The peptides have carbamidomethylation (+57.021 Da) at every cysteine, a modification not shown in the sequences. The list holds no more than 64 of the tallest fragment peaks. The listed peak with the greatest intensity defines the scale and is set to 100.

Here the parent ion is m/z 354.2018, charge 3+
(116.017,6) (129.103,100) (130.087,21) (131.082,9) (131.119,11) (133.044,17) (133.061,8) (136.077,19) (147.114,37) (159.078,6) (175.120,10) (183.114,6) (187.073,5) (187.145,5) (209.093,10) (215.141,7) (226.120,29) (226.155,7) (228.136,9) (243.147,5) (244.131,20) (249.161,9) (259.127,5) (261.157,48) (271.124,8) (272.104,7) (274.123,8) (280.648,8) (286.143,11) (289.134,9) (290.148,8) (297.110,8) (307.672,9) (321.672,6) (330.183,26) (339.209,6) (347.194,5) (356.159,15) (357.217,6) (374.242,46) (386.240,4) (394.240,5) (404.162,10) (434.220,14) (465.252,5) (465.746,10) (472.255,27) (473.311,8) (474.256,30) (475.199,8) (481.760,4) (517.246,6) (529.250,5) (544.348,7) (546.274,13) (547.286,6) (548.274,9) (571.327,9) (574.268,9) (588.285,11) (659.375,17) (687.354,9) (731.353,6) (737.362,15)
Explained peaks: y1-H2O = 129.103 | y1-NH3 = 130.087 | y2^2+ = 131.082 | immonium C(cam) = 133.044 | y1 = 147.114 | int(DA-CO) = 159.078 | int(DA) = 187.073 | int(LN) = 228.136 | y2-H2O = 243.147 | y2-NH3 = 244.131 | b4^2+ = 259.127 | y2 = 261.157 | b2 = 274.123 | int(DAV) = 286.143 | int(CK) = 289.134 | y3-NH3 = 357.217 | y3 = 374.242 | y7^2+ = 394.240 | int(CKD) = 404.162 | y8-H2O^2+ = 465.252 | y8-NH3^2+ = 465.746 | y4 = 473.311 | y8^2+ = 474.256 | int(CKDA) = 475.199 | b4 = 517.246 | y5 = 544.348 | b5 = 588.285 | y6 = 659.375 | b6 = 687.354
Candidates:
1) LCKDAVLNK | very strong
PTMs: only the fixed ones; Calculated mass: 1059.5747 Da; Error: +8.4 ppm; Explained intensity: 58%; Bonds covered: 8 of 8; Protein: UDP-glucuronosyltransferase 2B15 (UGT2B15, P54855); Protein positions: 127-135; Neutral mass: 1059.584 Da

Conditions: This one is from Homo sapiens. Recorded for this sample: method: Q Exactive, LC-MS/MS. Proteolytic enzyme: trypsin. Ion dissociation was performed by HCD.